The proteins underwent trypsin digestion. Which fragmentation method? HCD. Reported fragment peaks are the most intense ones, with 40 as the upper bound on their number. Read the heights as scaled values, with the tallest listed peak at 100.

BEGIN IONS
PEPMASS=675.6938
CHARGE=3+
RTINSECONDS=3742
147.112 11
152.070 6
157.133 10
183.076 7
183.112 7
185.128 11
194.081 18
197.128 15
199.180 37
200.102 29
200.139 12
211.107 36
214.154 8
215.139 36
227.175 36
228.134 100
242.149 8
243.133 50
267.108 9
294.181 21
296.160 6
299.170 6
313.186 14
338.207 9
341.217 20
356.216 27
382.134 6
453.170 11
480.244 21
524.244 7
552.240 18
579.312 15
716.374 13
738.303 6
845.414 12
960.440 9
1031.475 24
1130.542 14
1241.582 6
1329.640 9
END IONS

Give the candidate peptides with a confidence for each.
VQLLEIAQVADEHVGEFK
How sure: very high
Next best: none close

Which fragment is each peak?
147.112: y1+, 157.133: int IA-CO, 185.128: int IA, 199.180: int LL-CO, 200.102: int AQ, 200.139: a2+, 211.107: b2-NH3+, 214.154: int QL-CO, 215.139: int LE-CO, 227.175: int LL, 228.134: b2+, 242.149: int QL, 243.133: int LE, 267.108: int EH, 294.181: y2+, 299.170: int AQV, 313.186: int IAQ, 338.207: int LLE-H2O, 341.217: b3+, 356.216: int LLE, 382.134: int DEH, 453.170: int ADEH, 480.244: y4+, 579.312: y5+, 716.374: y6+, 845.414: y7+, 960.440: y8+, 1031.475: y9+, 1130.542: y10+, 1241.582: y11-NH3+, 1329.640: y12+

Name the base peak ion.
Identity of m/z 228.134: b2+ - the first 2 residues (VQ), charge 1+.

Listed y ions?
y1, y2, y4, y5, y6, y7, y8, y9, y10 and y12.